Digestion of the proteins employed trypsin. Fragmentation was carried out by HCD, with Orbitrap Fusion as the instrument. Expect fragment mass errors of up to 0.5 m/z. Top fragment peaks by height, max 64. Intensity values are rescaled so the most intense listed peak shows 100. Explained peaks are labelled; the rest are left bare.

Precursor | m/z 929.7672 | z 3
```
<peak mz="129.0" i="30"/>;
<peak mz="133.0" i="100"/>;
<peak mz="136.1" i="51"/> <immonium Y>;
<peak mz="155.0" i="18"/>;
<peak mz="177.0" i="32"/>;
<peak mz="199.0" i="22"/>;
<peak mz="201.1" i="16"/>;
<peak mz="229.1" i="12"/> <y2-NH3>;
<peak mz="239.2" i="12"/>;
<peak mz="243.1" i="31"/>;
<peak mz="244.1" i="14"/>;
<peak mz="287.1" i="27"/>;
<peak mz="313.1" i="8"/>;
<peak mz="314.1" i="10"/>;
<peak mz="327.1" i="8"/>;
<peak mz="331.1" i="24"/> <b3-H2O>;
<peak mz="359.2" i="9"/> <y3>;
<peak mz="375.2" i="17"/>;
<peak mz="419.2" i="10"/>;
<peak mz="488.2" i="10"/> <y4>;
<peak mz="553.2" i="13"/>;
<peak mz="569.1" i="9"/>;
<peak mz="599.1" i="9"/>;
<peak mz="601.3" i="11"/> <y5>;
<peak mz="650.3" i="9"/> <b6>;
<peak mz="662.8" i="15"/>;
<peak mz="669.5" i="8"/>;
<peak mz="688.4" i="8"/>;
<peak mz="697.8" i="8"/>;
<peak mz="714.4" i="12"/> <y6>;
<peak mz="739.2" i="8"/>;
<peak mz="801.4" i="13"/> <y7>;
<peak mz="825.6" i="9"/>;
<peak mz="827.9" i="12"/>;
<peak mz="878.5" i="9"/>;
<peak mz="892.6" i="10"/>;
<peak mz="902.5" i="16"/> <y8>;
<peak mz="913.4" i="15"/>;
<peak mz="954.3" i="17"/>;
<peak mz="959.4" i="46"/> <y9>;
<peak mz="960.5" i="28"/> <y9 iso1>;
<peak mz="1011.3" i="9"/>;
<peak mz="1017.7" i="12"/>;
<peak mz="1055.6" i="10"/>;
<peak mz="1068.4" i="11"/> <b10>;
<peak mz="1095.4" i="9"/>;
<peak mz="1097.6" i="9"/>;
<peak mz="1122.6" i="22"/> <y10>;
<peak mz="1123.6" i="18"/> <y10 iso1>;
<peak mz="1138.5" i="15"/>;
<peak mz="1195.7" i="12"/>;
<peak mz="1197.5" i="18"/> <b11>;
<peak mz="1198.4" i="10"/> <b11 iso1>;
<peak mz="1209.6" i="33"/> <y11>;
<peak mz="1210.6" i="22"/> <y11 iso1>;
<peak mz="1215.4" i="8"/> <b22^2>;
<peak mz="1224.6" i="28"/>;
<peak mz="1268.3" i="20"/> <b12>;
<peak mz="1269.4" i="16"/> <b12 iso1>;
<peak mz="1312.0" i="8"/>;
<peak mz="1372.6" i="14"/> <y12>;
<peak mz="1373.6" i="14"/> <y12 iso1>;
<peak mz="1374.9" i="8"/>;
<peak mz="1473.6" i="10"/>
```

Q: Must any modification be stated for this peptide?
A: None.

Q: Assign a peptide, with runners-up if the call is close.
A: KYGETADECAEAFYSYGTSLLELAR (0.99)

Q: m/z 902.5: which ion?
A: m/z 902.5 is assigned as y8, that is, the last 8 residues (TSLLELAR), charge 1+.

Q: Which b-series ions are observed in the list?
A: b6, b10, b11, b12 and b22.

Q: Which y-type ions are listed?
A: y3, y4, y5, y6, y7, y8, y9, y10, y11 and y12.

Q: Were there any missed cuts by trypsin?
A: 1; cleavage was missed after K1.